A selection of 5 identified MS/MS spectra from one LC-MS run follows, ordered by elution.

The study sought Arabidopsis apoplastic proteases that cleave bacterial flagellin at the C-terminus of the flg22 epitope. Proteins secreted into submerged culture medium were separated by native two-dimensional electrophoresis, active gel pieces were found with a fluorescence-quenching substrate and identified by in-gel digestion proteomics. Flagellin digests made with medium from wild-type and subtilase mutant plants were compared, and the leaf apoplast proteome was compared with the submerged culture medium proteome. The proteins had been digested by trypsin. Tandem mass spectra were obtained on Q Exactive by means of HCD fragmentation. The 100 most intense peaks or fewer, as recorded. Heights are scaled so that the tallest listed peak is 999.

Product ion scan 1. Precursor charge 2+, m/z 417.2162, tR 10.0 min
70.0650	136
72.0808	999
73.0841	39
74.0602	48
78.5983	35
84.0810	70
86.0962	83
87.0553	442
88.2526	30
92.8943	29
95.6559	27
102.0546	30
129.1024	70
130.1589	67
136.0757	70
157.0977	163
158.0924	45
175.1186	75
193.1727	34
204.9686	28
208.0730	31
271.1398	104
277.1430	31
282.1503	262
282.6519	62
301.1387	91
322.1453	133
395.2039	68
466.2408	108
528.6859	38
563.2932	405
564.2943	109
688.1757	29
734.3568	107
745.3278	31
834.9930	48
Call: VGNPAGYR [almost certain, 99%]
PTMs: none
Calculated monoisotopic mass: 832.4192 Da
Identified fragments:
imm. V: 72.08
imm. N: 87.06
y5: 563.29
y5++: 282.15
b2: 157.10
imm. P: 70.07
y5 isotope: 564.29
y4: 466.24
y7: 734.36
b3: 271.14
y1: 175.12
imm. Y: 136.08
a2: 129.10
y3: 395.20
y5++ isotope: 282.65
y1-NH3: 158.09
imm. V isotope: 73.08

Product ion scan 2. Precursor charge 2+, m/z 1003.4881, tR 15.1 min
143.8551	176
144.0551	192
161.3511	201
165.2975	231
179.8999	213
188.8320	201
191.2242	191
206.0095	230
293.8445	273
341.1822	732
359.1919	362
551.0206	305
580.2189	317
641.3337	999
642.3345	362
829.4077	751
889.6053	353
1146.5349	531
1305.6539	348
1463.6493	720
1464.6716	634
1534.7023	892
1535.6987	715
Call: VSTAIATDTTTDTSPPSQGR [highly likely, 90%]
PTMs: none
Calculated monoisotopic mass: 2004.9600 Da
Identified fragments:
y6: 641.33
y15: 1534.70
y8: 829.41
b4-H2O: 341.18
y14: 1463.65
y15 isotope: 1535.70
y11: 1146.53
b4: 359.19
y6 isotope: 642.33

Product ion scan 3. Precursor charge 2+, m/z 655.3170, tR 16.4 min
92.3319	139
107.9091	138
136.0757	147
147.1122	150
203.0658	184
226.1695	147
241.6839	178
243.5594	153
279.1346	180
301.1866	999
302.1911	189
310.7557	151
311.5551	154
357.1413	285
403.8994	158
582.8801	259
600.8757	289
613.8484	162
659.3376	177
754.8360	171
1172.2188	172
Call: SDATYIDSGVPGK [highly likely, 90%]
PTMs: none
Calculated monoisotopic mass: 1308.6198 Da
Identified fragments:
y3: 301.19
b4-H2O: 357.14
y3 isotope: 302.19
b2: 203.07
y7: 659.34
y1: 147.11
imm. Y: 136.08

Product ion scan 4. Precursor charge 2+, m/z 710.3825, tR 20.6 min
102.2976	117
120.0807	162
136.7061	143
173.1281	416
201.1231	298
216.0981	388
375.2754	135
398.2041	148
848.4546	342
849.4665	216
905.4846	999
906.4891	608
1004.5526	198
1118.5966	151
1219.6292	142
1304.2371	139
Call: TVTNVGPLNSVYR [highly likely, 90%]
PTMs: none
Calculated monoisotopic mass: 1418.7518 Da
Identified fragments:
y8: 905.48
y8 isotope: 906.49
a2: 173.13
int(TN): 216.10
y7: 848.45
b2: 201.12
y9: 1004.55
y10: 1118.60
b4-H2O: 398.20

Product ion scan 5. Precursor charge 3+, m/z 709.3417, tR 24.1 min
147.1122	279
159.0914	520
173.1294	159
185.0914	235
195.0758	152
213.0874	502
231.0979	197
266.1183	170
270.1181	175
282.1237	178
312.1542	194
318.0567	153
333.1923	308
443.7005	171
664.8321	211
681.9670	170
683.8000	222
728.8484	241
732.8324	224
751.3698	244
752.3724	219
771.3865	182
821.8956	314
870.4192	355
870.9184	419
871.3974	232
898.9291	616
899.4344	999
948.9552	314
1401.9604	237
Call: ETVGPWEERPGHFGDVWK [highly likely, 90%]
PTMs: none
Calculated monoisotopic mass: 2125.0017 Da
Identified fragments:
y15++ isotope: 899.43
y15++: 898.93
imm. W: 159.09
b2-H2O: 213.09
y14++ isotope: 870.92
y14++: 870.42
y13++: 821.90
y2: 333.19
y1: 147.11
y6: 751.37
y12++: 728.85
y7-NH3: 871.40
y6 isotope: 752.37
b2: 231.10
b3-H2O: 312.15